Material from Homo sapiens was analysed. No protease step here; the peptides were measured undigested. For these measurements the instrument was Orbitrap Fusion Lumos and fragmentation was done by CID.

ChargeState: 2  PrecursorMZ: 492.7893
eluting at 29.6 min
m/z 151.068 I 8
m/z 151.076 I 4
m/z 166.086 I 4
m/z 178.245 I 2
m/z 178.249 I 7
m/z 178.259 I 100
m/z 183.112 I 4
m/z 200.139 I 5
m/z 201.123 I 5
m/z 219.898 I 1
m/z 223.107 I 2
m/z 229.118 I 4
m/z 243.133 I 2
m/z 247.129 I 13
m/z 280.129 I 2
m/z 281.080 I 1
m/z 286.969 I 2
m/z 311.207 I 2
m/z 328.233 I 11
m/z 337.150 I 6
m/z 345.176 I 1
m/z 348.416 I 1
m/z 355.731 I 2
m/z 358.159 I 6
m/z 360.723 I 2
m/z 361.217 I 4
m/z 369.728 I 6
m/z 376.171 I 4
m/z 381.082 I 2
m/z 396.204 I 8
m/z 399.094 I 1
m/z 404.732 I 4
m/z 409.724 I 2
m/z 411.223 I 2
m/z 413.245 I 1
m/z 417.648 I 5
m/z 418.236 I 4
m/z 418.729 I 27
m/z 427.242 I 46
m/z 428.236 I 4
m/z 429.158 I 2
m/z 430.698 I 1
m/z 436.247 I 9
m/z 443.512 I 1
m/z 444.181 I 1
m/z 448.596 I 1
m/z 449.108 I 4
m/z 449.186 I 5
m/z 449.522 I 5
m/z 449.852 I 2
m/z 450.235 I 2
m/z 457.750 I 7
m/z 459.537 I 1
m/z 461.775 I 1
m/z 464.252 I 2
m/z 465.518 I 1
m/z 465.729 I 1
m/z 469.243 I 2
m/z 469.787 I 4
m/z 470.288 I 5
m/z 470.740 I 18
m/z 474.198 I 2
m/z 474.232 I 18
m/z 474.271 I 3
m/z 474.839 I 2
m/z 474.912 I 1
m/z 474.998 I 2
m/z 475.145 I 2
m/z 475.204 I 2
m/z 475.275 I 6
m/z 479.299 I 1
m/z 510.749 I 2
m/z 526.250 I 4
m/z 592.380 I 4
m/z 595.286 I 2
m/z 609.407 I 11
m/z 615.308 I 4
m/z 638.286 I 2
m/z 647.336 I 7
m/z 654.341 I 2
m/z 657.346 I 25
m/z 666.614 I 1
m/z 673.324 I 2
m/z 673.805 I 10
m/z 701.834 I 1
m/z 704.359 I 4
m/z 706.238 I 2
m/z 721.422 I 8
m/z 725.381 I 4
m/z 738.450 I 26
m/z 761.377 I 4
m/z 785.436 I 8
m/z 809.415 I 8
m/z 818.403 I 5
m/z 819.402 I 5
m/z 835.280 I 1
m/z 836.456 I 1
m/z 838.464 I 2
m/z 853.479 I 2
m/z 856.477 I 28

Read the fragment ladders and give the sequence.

The precursor ion (m/z 492.7893, charge 2+) has a neutral mass of 983.564 Da.

y series (read from the C-terminus; start 19.018, water plus a proton):
y2 247.129: +228.111 = a gap (could be D + L/I, or E + V, or M + P, in either order)
y3 376.171: +129.042 = E
y ion 657.346: +281.175 = a gap (residues unknown)
y ion 785.436: +128.090 = K
y ion 856.477: +71.041 = A
Beyond the last y ion, up to the whole peptide (MH+): 128.09 = K

For the b series, read from the N-terminus and start from a proton (1.007):
b2 200.139: +199.132 = a gap (could be A + K, in either order)
b3 328.233: +128.094 = K
b ion 609.407: +281.174 = a gap (residues unknown)
b ion 738.450: +129.043 = E
b ion 853.479: +115.029 = D
MH+ less water exceeds the last b ion by 113.08, corresponding to L/I

Together the steps give KAK[281.174]EDL, with each open stretch written as its mass. L is written for L/I.

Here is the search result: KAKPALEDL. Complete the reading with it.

Gap 281.174 -> PAL (281.174)
Calculated mass 983.565 Da; observed 983.564 Da.

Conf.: 99%
Peak annotations:
m/z 183.112: b2-NH3
m/z 200.139: b2
m/z 229.118: y2-H2O
m/z 243.133: LE internal
m/z 247.129: y2
m/z 311.207: b3-NH3
m/z 328.233: b3
m/z 358.159: y3-H2O
m/z 360.723: b7-H2O++
m/z 361.217: b7-NH3++
m/z 369.728: b7++
m/z 376.171: y3
m/z 411.223: PALE internal
m/z 418.236: b8-H2O++
m/z 418.729: b8-NH3++
m/z 427.242: b8++
m/z 479.299: b5-NH3
m/z 526.250: PALED internal
m/z 592.380: b6-NH3
m/z 609.407: b6
m/z 657.346: y6
m/z 721.422: b7-NH3
m/z 738.450: b7
m/z 785.436: y7
m/z 836.456: b8-NH3
m/z 838.464: y8-H2O
m/z 853.479: b8
m/z 856.477: y8